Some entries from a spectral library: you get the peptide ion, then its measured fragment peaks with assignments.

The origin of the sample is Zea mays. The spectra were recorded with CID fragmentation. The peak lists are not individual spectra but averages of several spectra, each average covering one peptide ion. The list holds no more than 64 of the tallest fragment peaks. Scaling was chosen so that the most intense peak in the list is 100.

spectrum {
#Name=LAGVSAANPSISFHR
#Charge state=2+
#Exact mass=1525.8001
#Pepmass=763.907
MZ	Abundance (%)	ion
843.435	100	y7
957.477	51	y8
1186.579	45	y11
1028.514	34	y9
546.270	22	y4
1099.547	20	y10
684.360	19	b8
313.216	16	a4
755.381	15	precursor-17^2+
672.336	15	y13^2+ isotope
746.379	14	y6
671.837	12	y13^2+
499.276	10	b6
659.349	9	y5
570.313	9	b7
593.794	9	y11^2+
667.340	8	b8-17
542.322	8	a7
341.212	8	b4
707.355	8	y14^2+
242.144	7	b3
428.243	7	b5
754.891	7	precursor-18^2+
471.287	7	a6
459.241	6	y3
457.232	6
663.327	6	y13-17^2+
481.267	5	b6-18
382.203	5
1342.684	5	y13
622.302	5
643.327	4	y12^2+
453.237	4
340.156	4
868.434	4	b10
343.190	4
656.364	4	a8
358.201	4
382.241	4
400.210	3
881.437	3
639.337	3
662.836	3	y13-18^2+
312.167	3	y2
981.526	3	b11
529.242	3	y4-17
572.273	3
825.432	3	y7-18
339.233	2
410.237	2	b5-18
781.402	2	b9
571.308	2	b7 isotope
}
Match probability: 99%

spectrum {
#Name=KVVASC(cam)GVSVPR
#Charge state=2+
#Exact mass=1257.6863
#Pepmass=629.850
MZ	Abundance (%)	ion
1031.511	100	y10
861.419	81	y8
932.450	67	y9
1130.600	34	y11
1033.509	28
621.332	26	precursor-17^2+
776.383	24
557.345	22	y5
774.391	20	y7
971.519	17
371.235	17	y3
1131.584	15
214.076	14
445.220	14
260.189	13
612.289	12
645.336	12	b6
854.435	12
937.378	11
528.281	11
627.324	11	b6-18
987.520	11	b10
387.701	11	y7^2+
871.436	11	b9-17
958.510	11
255.144	10	y2-17
447.196	10
479.224	10
960.495	10
951.499	9
520.272	9
1029.571	9
564.257	9
381.251	9	b4-17
458.270	9	y4
770.383	9
643.286	8
938.440	8
398.259	8	b4
803.364	8
916.474	8
759.387	8
768.286	8
327.230	8	b3
614.364	7	y6
772.403	7
756.434	7
890.450	7
889.443	7
941.464	7
527.273	7
620.829	7	precursor-18^2+
898.391	7
615.354	7
849.903	7
851.385	7
594.294	7
636.251	7
355.272	6
358.387	6
485.294	6	b5
633.682	6
801.402	6	b8
823.445	6
}
Match probability: 99%